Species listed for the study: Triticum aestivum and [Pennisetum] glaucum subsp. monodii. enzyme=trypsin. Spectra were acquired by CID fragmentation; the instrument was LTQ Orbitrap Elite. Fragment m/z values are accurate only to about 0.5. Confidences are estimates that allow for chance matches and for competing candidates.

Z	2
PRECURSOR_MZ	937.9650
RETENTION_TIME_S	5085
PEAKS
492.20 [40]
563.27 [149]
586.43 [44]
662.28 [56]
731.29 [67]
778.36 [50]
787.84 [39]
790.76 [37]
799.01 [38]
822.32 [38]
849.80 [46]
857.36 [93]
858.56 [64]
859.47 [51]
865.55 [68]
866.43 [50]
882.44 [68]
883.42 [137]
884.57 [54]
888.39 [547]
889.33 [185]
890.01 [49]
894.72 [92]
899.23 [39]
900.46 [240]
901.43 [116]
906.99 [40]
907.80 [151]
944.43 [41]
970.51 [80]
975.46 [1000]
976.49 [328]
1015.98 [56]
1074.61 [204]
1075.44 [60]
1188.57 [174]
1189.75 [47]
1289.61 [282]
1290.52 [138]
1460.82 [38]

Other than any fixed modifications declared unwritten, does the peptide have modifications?
Yes. What should be reported: carbamylation on K4.

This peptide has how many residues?
The peptide has 16 residues.

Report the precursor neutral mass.
Subtract 1.00728 from the m/z and multiply the result by 2: 1873.915 Da.

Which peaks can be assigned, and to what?
y_4	492.20
y_5 +A	563.27
y_6 +V	662.28
y_8 +PE	888.39
y_9 +S	975.46
y_10 +V	1074.61
y_11 +N	1188.57
y_12 +T	1289.61
y_13 +K[Carbamyl]	1460.82
b_4	586.43
b_7 +TNV	900.46
y_14-H2O++	778.36
b_7-H2O	882.44
b_7-NH3	883.42
b_8-NH3	970.51
b_7-NH3 isotope	884.57
y_8 isotope	889.33
b_7 isotope	901.43
y_9 isotope	976.49
y_10 isotope	1075.44
y_11 isotope	1189.75
y_12 isotope	1290.52

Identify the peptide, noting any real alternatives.
DWLK[Carbamyl]TNVSPEVAESTR
How sure: 90%

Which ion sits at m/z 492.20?
m/z 492.20 is assigned as y_4, that is, the last 4 residues (ESTR), charge 1+.

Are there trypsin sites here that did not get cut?
None.

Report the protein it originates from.
Triosephosphate isomerase, cytosolic (tpis, Q9FS79, Triticum aestivum), residues 191 to 206; the same sequence is also encoded elsewhere (other genes: 2).

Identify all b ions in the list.
b4 and b7.